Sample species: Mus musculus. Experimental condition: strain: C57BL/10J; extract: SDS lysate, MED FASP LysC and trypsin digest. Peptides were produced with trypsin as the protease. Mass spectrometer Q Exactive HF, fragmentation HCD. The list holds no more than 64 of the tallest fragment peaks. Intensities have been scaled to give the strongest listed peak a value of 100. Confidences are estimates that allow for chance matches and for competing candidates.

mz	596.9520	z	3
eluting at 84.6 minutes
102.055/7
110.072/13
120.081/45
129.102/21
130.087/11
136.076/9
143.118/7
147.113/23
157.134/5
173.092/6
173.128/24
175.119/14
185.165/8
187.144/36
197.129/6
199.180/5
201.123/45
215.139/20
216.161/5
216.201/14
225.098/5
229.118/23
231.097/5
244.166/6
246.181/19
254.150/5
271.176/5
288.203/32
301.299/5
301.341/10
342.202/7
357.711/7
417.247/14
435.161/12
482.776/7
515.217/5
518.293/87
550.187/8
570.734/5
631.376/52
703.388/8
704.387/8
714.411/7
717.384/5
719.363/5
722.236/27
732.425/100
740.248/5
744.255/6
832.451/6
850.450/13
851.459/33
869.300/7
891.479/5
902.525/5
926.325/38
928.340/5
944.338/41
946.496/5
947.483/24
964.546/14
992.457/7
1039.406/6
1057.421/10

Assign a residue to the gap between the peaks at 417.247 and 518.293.
It works out to 101.046, which fits threonine (T) (residue mass 101.048).

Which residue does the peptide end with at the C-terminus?
Arginine, symbol R.

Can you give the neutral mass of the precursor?
1787.834 Da [(m/z − 1.00728) × 3].

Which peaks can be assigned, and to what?
- 175.119: y1 +R
- 288.203: y2 +L
- 417.247: y3 +E
- 518.293: y4 +T
- 631.376: y5 +L
- 732.425: y6 +T
- 902.525: y8 +GI
- 740.248: b7
- 944.338: b9 +FG
- 1057.421: b10 +I
- 271.176: y2-NH3
- 714.411: y6-H2O
- 357.711: y6-H2O++
- 435.161: b4-H2O
- 550.187: b5-H2O
- 722.236: b7-H2O
- 869.300: b8-H2O
- 926.325: b9-H2O
- 1039.406: b10-H2O
- 570.734: b11-H2O++
- 102.055: a1
- 173.092: a2
- 187.144: internal-IT-CO
- 197.129: internal-IT-H2O
- 215.139: internal-IT
- 231.097: internal-TE
- 110.072: immonium H
- 120.081: immonium F

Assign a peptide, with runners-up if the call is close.
1. EAN(+0.98)HDGDFGITLTELR (95%)

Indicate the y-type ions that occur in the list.
y1, y2, y3, y4, y5, y6 and y8.

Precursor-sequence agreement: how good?
The calculated m/z equals 596.9515; accordingly, the error equals +0.9 ppm.

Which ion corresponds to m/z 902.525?
The ion y8 accounts for m/z 902.525: the last 8 residues (GITLTELR), charge 1+.

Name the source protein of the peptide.
Plasma membrane calcium-transporting ATPase 1 (Atp2b1, G5E829), residues 20 to 35.